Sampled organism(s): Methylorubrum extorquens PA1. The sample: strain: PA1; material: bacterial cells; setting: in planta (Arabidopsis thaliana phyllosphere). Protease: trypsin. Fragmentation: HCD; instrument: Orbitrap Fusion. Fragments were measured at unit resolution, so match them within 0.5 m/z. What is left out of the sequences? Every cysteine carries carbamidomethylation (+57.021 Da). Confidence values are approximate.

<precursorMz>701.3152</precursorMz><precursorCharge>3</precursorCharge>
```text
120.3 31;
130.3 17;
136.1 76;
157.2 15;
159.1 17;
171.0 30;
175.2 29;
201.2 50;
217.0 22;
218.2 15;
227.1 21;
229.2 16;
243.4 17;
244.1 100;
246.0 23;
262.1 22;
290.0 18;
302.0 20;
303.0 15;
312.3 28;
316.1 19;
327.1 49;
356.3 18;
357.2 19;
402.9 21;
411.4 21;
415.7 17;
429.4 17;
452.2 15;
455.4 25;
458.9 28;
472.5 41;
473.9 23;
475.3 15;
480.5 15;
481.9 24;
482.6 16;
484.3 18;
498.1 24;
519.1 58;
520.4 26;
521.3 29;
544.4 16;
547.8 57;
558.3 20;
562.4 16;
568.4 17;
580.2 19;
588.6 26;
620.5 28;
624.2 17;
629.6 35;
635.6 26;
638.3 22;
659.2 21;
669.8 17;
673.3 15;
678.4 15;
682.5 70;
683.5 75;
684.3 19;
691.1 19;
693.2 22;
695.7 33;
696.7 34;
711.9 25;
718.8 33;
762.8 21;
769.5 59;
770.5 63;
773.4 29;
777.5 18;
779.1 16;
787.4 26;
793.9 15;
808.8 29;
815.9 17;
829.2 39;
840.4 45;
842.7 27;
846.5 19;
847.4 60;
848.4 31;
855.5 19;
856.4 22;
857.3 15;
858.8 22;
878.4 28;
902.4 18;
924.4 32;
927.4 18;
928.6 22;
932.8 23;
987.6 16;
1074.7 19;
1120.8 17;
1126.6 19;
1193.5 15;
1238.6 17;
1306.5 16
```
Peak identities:
136.1  imm. Y
157.2  y1-H2O
159.1  imm. W
175.2  y1
244.1  b2
357.2  b3
519.1  y4
568.4  b5
588.6  b10(2+)
682.5  y5
683.5  b6
684.3  b6 M+1
695.7  precursor-H2O(3+)
769.5  y6
840.4  y7
846.5  b7
927.4  y8
1074.7  b9
Sequences that fit:
#1 WGLPNDYPMTSASYSEQR [very high]
Modifications: none; Molecular formula: C92H132N24O31S; Theoretical neutral mass: 2100.9211 Da; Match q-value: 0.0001; Source protein: MucR family transcriptional regulator (BK022_13620, A0A1S1P548); Organism: Methylorubrum extorquens; Order not shown by the fragments: W1-G2, P4-N5, P8-M9, S15-Q17